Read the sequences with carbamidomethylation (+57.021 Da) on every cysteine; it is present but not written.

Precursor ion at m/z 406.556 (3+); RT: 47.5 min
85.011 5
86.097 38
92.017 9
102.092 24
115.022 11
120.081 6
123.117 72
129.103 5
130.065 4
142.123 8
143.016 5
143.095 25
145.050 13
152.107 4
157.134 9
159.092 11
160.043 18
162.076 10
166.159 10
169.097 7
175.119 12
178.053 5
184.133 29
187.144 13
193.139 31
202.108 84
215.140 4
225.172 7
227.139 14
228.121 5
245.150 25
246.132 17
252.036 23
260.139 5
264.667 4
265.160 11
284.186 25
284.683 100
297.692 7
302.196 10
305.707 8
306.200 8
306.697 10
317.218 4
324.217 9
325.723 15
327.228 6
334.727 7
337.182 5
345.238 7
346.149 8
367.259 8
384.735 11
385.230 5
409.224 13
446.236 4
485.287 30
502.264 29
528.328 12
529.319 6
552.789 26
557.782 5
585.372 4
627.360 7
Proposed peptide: LTWTQAWRR
Conf.: 0.95
Calculated monoisotopic mass: 1216.6465 Da | Share of listed intensity explained: 15% | Protein match: Large ribosomal subunit protein eL24-related N-terminal domain-containing protein (Esi_0136_0063, D7FJT2) | Organism: Ectocarpus siliculosus | Neutral mass: 1216.646 Da
Marked peaks:
- 86.097: imm L/I
- 159.092: imm W
- 175.119: y1
- 187.144: a2
- 215.140: b2
- 409.224: y6(2+)
- 502.264: b4
- 552.789: y8(2+)

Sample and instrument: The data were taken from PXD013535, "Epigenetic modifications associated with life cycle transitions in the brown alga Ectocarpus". The sample material stems from Ectocarpus siliculosus. The sample: strain: Ec32; material: histones from isolated nuclei; extract: acid-extracted histones, SDS-PAGE gel band, protease digest. enzyme=trypsin. Which instrument and fragmentation? Q Exactive HF-X and HCD.